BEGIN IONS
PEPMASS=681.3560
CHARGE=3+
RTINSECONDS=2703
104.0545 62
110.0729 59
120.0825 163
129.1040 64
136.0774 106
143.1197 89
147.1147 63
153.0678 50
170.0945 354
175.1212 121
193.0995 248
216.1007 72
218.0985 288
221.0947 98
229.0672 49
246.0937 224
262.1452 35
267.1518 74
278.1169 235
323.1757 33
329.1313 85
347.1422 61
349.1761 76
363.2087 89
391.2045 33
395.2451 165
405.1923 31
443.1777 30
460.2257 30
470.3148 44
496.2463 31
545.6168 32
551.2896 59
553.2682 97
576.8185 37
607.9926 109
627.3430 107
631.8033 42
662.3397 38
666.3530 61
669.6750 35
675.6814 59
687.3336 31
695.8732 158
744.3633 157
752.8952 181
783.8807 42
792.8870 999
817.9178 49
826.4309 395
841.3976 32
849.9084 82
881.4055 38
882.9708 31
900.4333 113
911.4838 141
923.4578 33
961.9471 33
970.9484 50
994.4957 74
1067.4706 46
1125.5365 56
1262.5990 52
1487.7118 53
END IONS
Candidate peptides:
1) GYGIFNHTYAEYRPVVR	99%
Modifications: none | Calculated monoisotopic mass: 2041.0170 Da | Bond coverage: 10 of 16 | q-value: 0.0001
Fragment assignments: 110.0729 imm(H) | 120.0825 imm(F) | 136.0774 imm(Y) | 175.1212 y1 | 193.0995 a2 | 221.0947 b2 | 278.1169 b3 | 363.2087 a4 | 391.2045 b4 | 395.2451 y6++ | 470.3148 y4 | 576.8185 y9++ | 607.9926 y15+++ | 627.3430 y10++ | 675.6814 prec-NH3+++ | 695.8732 y11++ | 752.8952 y12++ | 817.9178 y13-NH3++ | 826.4309 y13++ | 882.9708 y14++ | 911.4838 y15++
Probably co-isolated: NMTNPPQHMAEQLGFSDK, 3+, precursor 682.32. Ions: 147.1147 y1 | 246.0937 b2 | 262.1452 y2 | 347.1422 b3 | 349.1761 y3 | 496.2463 y4 | 553.2682 y5 | 666.3530 y6 | 923.4578 y8 | 994.4957 y9 | 1125.5365 y10 | 1262.5990 y11 | 1487.7118 y13

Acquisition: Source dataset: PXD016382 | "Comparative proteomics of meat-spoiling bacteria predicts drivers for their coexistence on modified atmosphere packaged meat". Digestion: trypsin. The fragmentation method was HCD, and the measurements were made on Q Exactive HF-X.